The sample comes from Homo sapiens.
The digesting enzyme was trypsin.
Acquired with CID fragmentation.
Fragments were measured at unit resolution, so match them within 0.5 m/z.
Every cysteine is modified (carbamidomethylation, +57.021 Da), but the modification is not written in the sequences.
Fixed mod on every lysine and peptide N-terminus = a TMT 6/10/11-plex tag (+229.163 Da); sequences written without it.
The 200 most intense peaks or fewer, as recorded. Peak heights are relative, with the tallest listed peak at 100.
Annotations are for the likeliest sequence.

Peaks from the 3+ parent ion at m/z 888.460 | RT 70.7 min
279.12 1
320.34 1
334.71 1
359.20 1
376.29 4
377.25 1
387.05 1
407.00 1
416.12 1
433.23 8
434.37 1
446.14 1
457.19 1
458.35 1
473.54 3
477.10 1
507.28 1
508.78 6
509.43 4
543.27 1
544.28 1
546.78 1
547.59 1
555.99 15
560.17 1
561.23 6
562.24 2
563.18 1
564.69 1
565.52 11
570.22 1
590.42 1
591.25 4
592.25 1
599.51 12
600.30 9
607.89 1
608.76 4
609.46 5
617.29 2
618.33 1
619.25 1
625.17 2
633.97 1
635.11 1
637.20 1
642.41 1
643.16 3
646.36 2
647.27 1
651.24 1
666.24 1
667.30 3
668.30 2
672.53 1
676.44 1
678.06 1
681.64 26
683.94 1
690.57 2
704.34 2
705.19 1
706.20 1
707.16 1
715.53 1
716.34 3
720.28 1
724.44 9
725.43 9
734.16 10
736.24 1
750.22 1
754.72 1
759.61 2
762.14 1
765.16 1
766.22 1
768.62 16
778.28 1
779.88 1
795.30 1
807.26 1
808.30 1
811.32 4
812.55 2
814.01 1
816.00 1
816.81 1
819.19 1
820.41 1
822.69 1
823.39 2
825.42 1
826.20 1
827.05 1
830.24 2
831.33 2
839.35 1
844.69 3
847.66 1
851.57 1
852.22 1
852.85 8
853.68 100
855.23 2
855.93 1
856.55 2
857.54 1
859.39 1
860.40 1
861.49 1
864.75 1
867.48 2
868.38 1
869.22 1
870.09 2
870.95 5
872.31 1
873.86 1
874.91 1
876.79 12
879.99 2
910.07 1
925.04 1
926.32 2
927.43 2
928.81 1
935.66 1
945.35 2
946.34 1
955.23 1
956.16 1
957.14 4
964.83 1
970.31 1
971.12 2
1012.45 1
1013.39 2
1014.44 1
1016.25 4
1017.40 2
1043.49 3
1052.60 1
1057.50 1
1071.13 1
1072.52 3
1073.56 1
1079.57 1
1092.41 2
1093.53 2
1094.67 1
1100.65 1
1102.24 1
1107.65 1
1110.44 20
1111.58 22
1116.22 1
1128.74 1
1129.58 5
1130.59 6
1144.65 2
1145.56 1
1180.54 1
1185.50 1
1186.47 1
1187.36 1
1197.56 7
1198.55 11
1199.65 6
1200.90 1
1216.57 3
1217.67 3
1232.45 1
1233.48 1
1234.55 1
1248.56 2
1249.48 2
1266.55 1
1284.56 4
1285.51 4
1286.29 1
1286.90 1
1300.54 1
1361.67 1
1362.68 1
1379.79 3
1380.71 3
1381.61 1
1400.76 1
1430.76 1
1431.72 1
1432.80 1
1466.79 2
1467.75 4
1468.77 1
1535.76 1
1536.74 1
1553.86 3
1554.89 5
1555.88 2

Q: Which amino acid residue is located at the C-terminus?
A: Lysine, K.

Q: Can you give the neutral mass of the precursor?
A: Using (m/z − 1.00728) × 3, the mass is 2662.358 Da.

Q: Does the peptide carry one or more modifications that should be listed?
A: No modification to report.

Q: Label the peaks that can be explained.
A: 376.29 = y1, 433.23 = y2, 561.23 = y3, 811.32 = y5, 1013.39 = y7, 1110.44 = y8, 555.99 = y8 2+, 1197.56 = y9, 599.51 = y9 2+, 1284.56 = y10, 667.30 = b4, 1129.58 = b8, 565.52 = b8 2+, 1216.57 = b9, 1379.79 = b10, 1466.79 = b11, 734.16 = b11 2+, 1553.86 = b12, 1111.58 = b8-H2O, 1198.55 = b9-H2O, 681.64 = b10-H2O 2+, 768.62 = b12-H2O 2+, 724.44 = y4 or y11 2+, 377.25 = y1 13C, 434.37 = y2 13C, 562.24 = y3 13C, 1014.44 = y7 13C, 1380.71 = b10 13C

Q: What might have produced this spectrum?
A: {"INPIYDALSYSSPSDSYQGK": 0.99}

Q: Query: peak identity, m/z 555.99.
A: m/z 555.99 is labelled y8 2+, which refers to the last 8 residues (PSDSYQGK), charge 2+.

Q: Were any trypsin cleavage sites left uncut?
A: Count: 0.

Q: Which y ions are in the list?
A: y1, y2, y3, y5, y7, y8, y9 and y10.